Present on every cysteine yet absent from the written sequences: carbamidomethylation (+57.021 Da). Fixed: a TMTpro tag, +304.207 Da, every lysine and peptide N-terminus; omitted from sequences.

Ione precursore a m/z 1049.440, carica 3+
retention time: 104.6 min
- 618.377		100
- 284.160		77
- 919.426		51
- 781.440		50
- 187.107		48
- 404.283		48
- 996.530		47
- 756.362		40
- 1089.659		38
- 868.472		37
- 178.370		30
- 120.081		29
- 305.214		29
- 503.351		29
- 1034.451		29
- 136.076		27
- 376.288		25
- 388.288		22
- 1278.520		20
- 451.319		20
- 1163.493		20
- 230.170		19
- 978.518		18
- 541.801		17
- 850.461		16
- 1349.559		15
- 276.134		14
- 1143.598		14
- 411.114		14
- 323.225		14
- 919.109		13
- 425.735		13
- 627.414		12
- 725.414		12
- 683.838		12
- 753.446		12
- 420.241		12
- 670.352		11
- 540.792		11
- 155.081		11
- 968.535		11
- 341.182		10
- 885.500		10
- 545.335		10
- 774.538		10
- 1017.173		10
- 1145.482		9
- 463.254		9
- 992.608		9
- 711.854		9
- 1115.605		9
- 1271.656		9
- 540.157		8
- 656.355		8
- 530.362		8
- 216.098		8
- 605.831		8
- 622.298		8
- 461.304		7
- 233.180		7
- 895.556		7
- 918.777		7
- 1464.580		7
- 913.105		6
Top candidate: VVDYSQFQES[Phospho]DDADEDYGRDSGPPA
Reliability: near certain, 99%
Formula: C124[13C]7H190N31[15N]2O55P
Monoisotopic mass: 3145.2998 Da
Share of listed intensity explained: 68%
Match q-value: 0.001
Precursor neutral mass: 3145.298 Da
Termini: one end was not made by the enzyme
Order not fixed by the main ion series: E9-D11, G18-S21, P24-A25
Labelled peaks: b3 618.38; y3 284.16; y9 919.43; b4 781.44; y2 187.11; b1 404.28; b6 996.53; y8 756.36; b5 868.47; imm(F) 120.08; cleaved tag 305.21; b2 503.35; y10 1034.45; imm(Y) 136.08; a1 376.29; y12 1278.52; y11 1163.49; b6-H2O 978.52; b5-H2O 850.46; y13 1349.56; QF internal 276.13; b7 1143.60; a4 753.45; GP internal 155.08; a6 968.54; y4 341.18; y11-H2O 1145.48; a7 1115.61; b8 1271.66; SQ internal 216.10; y14 1464.58

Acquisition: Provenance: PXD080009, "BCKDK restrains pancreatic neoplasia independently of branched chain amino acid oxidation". Source organism: Mus musculus. Conditions of this sample: material: pancreas tissue; extract: phosphopeptide enrichment (Fe-NTA). Enzyme: trypsin. Peptides were fragmented with HCD and the spectra were recorded on Orbitrap Fusion Lumos.